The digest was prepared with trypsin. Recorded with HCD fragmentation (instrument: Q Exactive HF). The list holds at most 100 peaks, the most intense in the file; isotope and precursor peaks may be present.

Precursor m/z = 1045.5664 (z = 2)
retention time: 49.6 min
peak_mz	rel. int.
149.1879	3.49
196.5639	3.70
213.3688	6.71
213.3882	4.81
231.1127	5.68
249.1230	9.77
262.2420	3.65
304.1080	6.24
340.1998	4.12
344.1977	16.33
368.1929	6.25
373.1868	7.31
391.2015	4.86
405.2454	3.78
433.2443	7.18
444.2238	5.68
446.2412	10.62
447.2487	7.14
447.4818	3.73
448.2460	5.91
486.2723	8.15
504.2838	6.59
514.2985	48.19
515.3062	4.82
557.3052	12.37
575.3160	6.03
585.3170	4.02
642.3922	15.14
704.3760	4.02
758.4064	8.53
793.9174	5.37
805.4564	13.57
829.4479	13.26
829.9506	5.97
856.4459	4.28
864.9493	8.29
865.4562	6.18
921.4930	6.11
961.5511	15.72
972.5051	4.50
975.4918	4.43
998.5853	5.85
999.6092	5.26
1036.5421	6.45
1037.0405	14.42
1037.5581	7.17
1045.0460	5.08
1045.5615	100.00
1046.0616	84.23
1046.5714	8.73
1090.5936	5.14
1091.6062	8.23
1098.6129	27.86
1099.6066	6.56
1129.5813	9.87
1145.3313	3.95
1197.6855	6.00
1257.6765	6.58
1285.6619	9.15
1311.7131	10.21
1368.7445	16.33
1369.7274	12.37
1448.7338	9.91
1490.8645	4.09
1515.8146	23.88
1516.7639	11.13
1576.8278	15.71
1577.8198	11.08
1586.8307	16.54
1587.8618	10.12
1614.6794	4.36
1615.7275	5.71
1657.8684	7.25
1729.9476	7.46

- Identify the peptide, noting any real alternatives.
  FTIAAAFGNVHGVYKPGNVK
Chance of being right: 99%
Close rivals: none close

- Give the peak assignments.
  [(1045.5615, "prec++"), (1046.0616, "prec++ 13C"), (514.2985, "y(5)+"), (1098.6129, "y(10)+"), (1515.8146, "y(14)+"), (1586.8307, "y(15)+"), (344.1977, "b(3)-H2O+"), (1368.7445, "y(13)+"), (961.5511, "y(9)+"), (1576.8278, "b(15)+"), (642.3922, "y(6)+"), (1037.0405, "prec-NH3++"), (805.4564, "y(7)+"), (829.4479, "y(16)++"), (557.3052, "b(6)-H2O+"), (1577.8198, "b(15)+ 13C"), (446.2412, "int. YKPG"), (1311.7131, "y(12)+"), (1448.7338, "b(14)+"), (1129.5813, "b(11)+"), (249.1230, "b(2)+"), (1285.6619, "b(13)+"), (1046.5714, "prec++ 13C2"), (758.4064, "y(14)++"), (864.9493, "y(17)++"), (486.2723, "b(5)-H2O+"), (1657.8684, "y(16)+"), (433.2443, "b(4)+"), (504.2838, "b(5)+"), (1257.6765, "a(13)+"), (1099.6066, "y(10)+ 13C"), (1036.5421, "prec-H2O++"), (368.1929, "int. PGNV"), (865.4562, "y(17)++ 13C"), (921.4930, "y(18)++"), (575.3160, "b(6)+"), (1197.6855, "y(11)+"), (829.9506, "y(16)++ 13C"), (231.1127, "b(2)-H2O+"), (793.9174, "y(15)++"), (515.3062, "y(5)+ 13C"), (972.5051, "b(19)++"), (975.4918, "b(10)-NH3+"), (856.4459, "y(17)-NH3++"), (704.3760, "b(7)-H2O+")]

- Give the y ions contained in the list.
  y5, y6, y7, y9, y10, y11, y12, y13, y14, y15, y16, y17 and y18.

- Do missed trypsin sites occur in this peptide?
  Zero.